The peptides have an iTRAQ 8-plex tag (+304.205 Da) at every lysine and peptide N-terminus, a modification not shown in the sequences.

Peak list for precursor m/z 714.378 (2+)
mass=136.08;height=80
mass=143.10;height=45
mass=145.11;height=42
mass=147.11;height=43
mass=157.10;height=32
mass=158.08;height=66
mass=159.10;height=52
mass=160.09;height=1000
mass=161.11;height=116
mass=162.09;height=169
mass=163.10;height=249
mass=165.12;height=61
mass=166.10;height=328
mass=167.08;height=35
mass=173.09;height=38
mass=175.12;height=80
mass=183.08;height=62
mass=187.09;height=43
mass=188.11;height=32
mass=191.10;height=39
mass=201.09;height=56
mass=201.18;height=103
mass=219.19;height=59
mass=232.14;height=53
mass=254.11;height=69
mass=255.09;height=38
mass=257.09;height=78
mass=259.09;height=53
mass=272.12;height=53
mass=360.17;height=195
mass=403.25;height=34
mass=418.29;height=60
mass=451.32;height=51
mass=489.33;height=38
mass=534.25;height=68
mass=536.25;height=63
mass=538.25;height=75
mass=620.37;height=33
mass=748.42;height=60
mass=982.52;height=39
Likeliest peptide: LAMQYAPSATA
Confidence: 90%
Modified residues: only the fixed ones; Monoisotopic mass: 1426.7433 Da; Share of listed intensity explained: 10%; Backbone bonds with an ion: 6 of 10; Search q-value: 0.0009; Measured neutral mass: 1426.741 Da; Order not fixed by the main ion series: Y5-A6, P7-A9, T10-A11
Fragment ions:
ion	m/z
y_2	191.10
b_1	418.29
b_2	489.33
b_3	620.37
b_4	748.42
b_6	982.52
y_2-H2O	173.09
immonium Y	136.08

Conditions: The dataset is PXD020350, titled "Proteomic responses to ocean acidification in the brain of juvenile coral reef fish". Taxonomy: Acanthochromis polyacanthus. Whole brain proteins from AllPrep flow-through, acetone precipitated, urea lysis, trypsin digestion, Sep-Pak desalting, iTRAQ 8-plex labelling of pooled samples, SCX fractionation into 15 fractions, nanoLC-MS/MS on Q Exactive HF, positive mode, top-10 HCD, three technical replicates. The digesting enzyme was trypsin. Measurements were performed with Q Exactive HF as the instrument.